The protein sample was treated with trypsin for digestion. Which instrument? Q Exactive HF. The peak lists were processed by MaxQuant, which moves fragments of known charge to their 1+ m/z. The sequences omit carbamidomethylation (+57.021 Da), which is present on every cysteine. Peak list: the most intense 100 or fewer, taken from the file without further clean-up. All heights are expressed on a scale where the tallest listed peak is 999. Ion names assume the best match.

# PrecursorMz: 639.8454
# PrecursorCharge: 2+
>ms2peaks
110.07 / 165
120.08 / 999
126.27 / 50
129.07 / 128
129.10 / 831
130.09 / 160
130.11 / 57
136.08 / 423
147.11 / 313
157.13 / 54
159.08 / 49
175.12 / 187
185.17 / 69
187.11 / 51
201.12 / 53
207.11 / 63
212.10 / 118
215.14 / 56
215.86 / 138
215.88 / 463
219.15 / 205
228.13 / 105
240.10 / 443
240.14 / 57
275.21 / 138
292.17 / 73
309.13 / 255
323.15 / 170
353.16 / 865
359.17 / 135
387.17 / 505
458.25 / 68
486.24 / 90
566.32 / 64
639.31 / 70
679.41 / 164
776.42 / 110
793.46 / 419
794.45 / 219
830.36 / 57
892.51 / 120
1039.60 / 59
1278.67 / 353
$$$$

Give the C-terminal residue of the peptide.
The residue is lysine (K).

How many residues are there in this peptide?
It has 10 residues.

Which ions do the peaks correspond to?
147.11 (y(1)+ +K), 275.21 (y(2)+ +K), 566.32 (y(4)+ +QY), 679.41 (y(5)+ +L), 793.46 (y(6)+ +N), 892.51 (y(7)+ +V), 1039.60 (y(8)+ +F), 240.10 (b(2)+ +(pyro)-QQ), 387.17 (b(3)+ +F), 486.24 (b(4)+ +V), 129.10 (y(1)-H2O+), 130.09 (y(1)-NH3+), 776.42 (y(6)-NH3+), 212.10 (a(2)+), 359.17 (a(3)+), 228.13 (internal NL), 292.17 (internal YK), 120.08 (immonium F), 136.08 (immonium Y), 130.11 (y(1)-H2O+ isotope)

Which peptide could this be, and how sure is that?
(pyro)-QQFVNLQYKK
How sure: firm

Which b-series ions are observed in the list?
b2, b3 and b4.

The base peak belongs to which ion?
m/z 120.08 is due to immonium F, that is, the immonium ion of phenylalanine.

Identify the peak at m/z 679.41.
The peak at m/z 679.41 comes from y(5)+, that is, the last 5 residues (LQYKK), charge 1+.

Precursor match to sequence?
The calculated m/z equals 639.8457; accordingly, the error equals -0.4 ppm.